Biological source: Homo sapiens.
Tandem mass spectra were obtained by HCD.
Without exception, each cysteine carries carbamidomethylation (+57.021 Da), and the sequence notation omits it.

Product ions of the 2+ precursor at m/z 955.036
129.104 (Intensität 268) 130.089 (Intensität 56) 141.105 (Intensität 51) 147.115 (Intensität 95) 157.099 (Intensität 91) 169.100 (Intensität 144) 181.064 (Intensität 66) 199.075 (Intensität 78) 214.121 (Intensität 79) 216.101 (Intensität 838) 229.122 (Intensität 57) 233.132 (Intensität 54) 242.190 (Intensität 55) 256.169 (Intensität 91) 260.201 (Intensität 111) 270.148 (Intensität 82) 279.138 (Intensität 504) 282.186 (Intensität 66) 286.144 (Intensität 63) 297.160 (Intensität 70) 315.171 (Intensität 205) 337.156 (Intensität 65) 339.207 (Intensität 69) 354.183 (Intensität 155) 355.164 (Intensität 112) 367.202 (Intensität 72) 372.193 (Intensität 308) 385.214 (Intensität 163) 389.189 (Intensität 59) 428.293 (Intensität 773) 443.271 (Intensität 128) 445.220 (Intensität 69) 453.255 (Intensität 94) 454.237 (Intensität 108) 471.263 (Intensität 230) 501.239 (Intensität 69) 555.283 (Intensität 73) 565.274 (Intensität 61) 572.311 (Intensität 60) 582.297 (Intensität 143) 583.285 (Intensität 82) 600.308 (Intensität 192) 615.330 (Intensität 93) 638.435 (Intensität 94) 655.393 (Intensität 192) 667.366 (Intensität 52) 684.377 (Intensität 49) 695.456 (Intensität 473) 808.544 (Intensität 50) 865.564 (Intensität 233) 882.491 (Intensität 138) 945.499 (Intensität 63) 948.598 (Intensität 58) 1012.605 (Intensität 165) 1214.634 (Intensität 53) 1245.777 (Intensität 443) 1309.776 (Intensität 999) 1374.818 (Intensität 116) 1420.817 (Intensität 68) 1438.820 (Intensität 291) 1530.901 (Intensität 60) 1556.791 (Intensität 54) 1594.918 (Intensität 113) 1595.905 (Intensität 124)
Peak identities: 129.10 is y1-H2O, 130.09 is y1-NH3, 141.11 is internal-PA-CO, 147.12 is y1, 157.10 is internal-VG, 169.10 is internal-PA, 199.08 is b2-NH3, 216.10 is b2, 229.12 is internal-VE, 242.19 is y2-H2O, 256.17 is internal-VGV, 260.20 is y2, 282.19 is internal-IPA, 286.14 is internal-GVE, 297.16 is b3-H2O, 315.17 is b3, 354.18 is b4-H2O, 355.16 is b4-NH3, 372.19 is b4, 385.21 is internal-VGVE, 428.29 is y4, 443.27 is a5, 445.22 is internal-PSIM[Oxidation], 453.26 is b5-H2O, 454.24 is b5-NH3, 471.26 is b5, 572.31 is a6, 582.30 is b6-H2O, 583.29 is b6-NH3, 600.31 is b6, 615.33 is internal-PSIM[Oxidation]GI, 638.44 is y6, 655.39 is y13 2+, 695.46 is y7, 808.54 is y8, 865.56 is y9, 948.60 is y10-CH4SO, 1012.61 is y10, 1214.63 is b12, 1245.78 is y13-CH4SO, 1309.78 is y13, 1374.82 is y14-CH4SO, 1420.82 is y14-H2O, 1438.82 is y14, 1594.92 is y16
Candidate: SQVGVEPSIM[Oxidation]GIGPIPAIK 0.99
Modified residues: oxidation on M10 | Elemental formula: C85H145N21O26S | Monoisotopic mass: 1908.0390 Da | Bonds covered: 13 of 18 | Source protein: Acetyl-CoA acetyltransferase, cytosolic (ACAT2, Q9BWD1) | Residues: 284-302 | Precursor neutral mass: 1908.057 Da | Residues whose order the peaks leave open: S1-Q2, P7-I9, P14-I15, P16-A17